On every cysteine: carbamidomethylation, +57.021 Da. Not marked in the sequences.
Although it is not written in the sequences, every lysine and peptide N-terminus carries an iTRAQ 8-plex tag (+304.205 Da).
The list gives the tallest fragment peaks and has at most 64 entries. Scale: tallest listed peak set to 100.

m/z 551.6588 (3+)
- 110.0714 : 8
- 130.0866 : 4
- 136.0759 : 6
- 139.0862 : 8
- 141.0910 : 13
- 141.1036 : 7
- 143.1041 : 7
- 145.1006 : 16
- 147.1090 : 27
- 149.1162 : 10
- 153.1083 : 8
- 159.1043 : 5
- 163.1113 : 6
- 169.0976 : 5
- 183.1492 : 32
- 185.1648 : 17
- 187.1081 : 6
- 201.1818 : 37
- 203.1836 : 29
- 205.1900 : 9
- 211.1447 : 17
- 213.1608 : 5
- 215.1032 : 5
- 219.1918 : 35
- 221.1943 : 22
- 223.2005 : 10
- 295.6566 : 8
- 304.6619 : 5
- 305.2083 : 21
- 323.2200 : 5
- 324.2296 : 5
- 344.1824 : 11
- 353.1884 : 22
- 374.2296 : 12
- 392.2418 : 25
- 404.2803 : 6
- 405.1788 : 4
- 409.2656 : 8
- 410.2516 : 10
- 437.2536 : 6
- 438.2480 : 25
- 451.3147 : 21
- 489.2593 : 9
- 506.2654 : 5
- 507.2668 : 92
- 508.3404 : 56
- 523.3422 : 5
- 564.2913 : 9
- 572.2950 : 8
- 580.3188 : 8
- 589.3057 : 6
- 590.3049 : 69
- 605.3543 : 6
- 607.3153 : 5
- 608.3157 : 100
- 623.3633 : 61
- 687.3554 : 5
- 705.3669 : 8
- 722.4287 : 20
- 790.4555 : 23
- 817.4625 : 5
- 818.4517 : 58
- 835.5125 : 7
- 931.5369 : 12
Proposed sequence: SN(deam)TPILVDGK
Confidence in the match: very strong, 99%
Mods: deamidation on N2; Molecular formula: C59[13C]14H125N17[15N]2O23; Monoisotopic mass: 1651.9606 Da; Mass error: -3.6 ppm; Bonds covered: 9 of 9
Interpreted peaks: 183.1492 (int PI-28) | 187.1081 (int VD-28) | 211.1447 (int PI) | 215.1032 (int VD) | 305.2083 (tag ion) | 392.2418 (b1) | 451.3147 (y1) | 489.2593 (b2-18) | 507.2668 (b2) | 508.3404 (y2) | 580.3188 (a3) | 590.3049 (b3-18) | 605.3543 (y3-18) | 608.3157 (b3) | 623.3633 (y3) | 687.3554 (b4-18) | 705.3669 (b4) | 722.4287 (y4) | 790.4555 (a5) | 818.4517 (b5) | 835.5125 (y5) | 931.5369 (b6)

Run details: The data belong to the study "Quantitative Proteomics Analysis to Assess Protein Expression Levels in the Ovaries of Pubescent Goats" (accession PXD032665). The sample was taken from Capra hircus. Experimental condition: strain: Anhui white goat; material: ovary; itraq mix: prepubertal and pubertal ovaries. Digestion was done with trypsin. Run on Q Exactive HF.